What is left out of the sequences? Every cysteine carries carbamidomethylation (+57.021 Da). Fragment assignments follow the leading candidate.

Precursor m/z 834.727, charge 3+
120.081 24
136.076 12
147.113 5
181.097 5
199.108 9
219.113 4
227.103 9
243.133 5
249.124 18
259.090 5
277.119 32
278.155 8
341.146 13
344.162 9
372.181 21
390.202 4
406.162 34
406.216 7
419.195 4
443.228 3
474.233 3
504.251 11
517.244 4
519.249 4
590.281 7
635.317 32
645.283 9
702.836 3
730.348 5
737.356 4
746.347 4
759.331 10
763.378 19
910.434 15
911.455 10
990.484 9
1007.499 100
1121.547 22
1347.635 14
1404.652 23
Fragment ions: 1007.499: y8, 406.162: b3, 635.317: y5, 277.119: b2, 120.081: imm. F, 1404.652: y12, 1121.547: y9, 763.378: y6, 249.124: a2, 910.434: y7, 1347.635: y11, 341.146: internal-PEN, 136.076: imm. Y, 504.251: y8^2, 227.103: internal-PE, 990.484: y8-NH3, 199.108: internal-PT, 278.155: y2, 406.216: y3, 243.133: internal-EL, 147.113: y1, 730.348: internal-PFQTQQ, 181.097: internal-PT-H2O, 419.195: internal-PTYG, 517.244: y4-NH3, 737.356: b6, 390.202: internal-ELF, 519.249: b4, 219.113: internal-FA, 746.347: y6-NH3, 474.233: internal-PFQT, 702.836: y12^2
Hits:
#1 FEELFAPTYGPENPFQTQQMK - 0.99
Modified residues: none
Taxon: Trichoplusia ni
Order taken from the database: F1-E2, F5-A6, P7-Y9, P11-E12, T17-Q18

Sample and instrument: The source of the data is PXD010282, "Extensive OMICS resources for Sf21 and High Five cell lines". The study's record names Spodoptera frugiperda and Trichoplusia ni. The sample: strain: High Five; material: cells; extract: tryptic peptides, high pH reversed-phase prefractionated; method: MaxQuant Andromeda peak list, HCD FTMS. Enzymatic digestion was performed using trypsin. Peaks come from MaxQuant's processed lists, in which most multiply charged fragments are given as 1+.